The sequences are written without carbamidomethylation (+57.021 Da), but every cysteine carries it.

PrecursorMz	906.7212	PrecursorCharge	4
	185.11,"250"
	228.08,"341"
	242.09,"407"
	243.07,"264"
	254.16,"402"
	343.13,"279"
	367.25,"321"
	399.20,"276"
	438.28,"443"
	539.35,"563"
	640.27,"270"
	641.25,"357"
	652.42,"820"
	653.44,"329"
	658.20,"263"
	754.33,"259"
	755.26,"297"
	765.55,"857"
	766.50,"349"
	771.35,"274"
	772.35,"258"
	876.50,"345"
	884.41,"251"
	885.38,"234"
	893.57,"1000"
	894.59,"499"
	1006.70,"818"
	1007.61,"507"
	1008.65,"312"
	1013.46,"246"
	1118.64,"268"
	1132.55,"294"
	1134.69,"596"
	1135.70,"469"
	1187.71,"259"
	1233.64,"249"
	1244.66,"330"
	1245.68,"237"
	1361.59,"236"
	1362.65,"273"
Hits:
  IDNADELLESFLEGFHDESTQVQLQLLTAIVK(+8), probability 99%
Modifications: a heavy SILAC label on K32 | Elemental formula: C155[13C]6H255N37[15N]2O55 | Theoretical neutral mass: 3622.8498 Da | Error: +1.6 ppm | Share of listed intensity explained: 70% | Bond coverage: 15 of 31 | Observed mass: 3622.856 Da | Order taken from the database: I1-N3, A4-E6, S10-Q21, V31-K32
Assignments: [(254.16, "y2 +VK(+8)"), (367.25, "y3 +I"), (438.28, "y4 +A"), (539.35, "y5 +T"), (652.42, "y6 +L"), (765.55, "y7 +L"), (893.57, "y8 +Q"), (1006.70, "y9 +L"), (1134.69, "y10 +Q"), (1233.64, "y11 +V"), (343.13, "b3 +IDN"), (658.20, "b6 +ADE"), (771.35, "b7 +L"), (884.41, "b8 +L"), (1013.46, "b9 +E"), (876.50, "y8-NH3"), (640.27, "b6-H2O"), (641.25, "b6-NH3"), (754.33, "b7-NH3"), (653.44, "y6 isotope"), (766.50, "y7 isotope"), (894.59, "y8 isotope"), (1007.61, "y9 isotope"), (1135.70, "y10 isotope")]

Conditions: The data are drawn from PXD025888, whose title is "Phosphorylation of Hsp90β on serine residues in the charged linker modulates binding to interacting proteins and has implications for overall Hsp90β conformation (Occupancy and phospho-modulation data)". Sampled organism(s): Homo sapiens. MS/MS acquired on Orbitrap Fusion. MS2 resolution: low (0.5 m/z tolerance).